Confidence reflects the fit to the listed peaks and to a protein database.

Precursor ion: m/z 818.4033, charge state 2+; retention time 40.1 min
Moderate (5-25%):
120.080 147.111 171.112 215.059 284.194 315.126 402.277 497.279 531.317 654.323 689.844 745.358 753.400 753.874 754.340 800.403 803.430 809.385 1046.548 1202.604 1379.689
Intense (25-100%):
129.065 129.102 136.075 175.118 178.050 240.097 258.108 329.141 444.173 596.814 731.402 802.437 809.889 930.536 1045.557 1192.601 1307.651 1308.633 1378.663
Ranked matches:
#1 (ac)-SQADFDKAAEEVKR - very strong, 99%
Modifications: acetylation on the N-terminus | Mass error: +1.2 ppm | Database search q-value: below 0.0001 | Protein match: Acyl-CoA-binding protein (Dbi, P11030) | Position in protein: 2-15 | Order not shown by the fragments: A9-E10, V12-K13
Fragment matches:
- immonium F, 120.080
- y1, 175.118
- b2-H2O, 240.097
- b2, 258.108
- internal QAD, 315.126
- b3, 329.141
- y3, 402.277
- b4, 444.173
- y4, 531.317
- y10²⁺, 596.814
- y11²⁺, 654.323
- y12²⁺, 689.844
- y6, 731.402
- y13-NH3²⁺, 745.358
- y13²⁺, 753.874
- y7, 802.437
- precursor-H2O²⁺, 809.385
- precursor-NH3²⁺, 809.889
- y8, 930.536
- y9, 1045.557
- y10, 1192.601
- y11, 1307.651
- y12, 1378.663

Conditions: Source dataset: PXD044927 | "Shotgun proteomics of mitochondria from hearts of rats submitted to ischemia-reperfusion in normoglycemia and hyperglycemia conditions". Species sampled: Rattus norvegicus. Sample details: material: cardiac mitochondria; treatment: ex vivo ischemia-reperfusion; medium: hyperglycemic Krebs-Henseleit buffer. Digestion enzyme: trypsin. The data come from Q Exactive HF.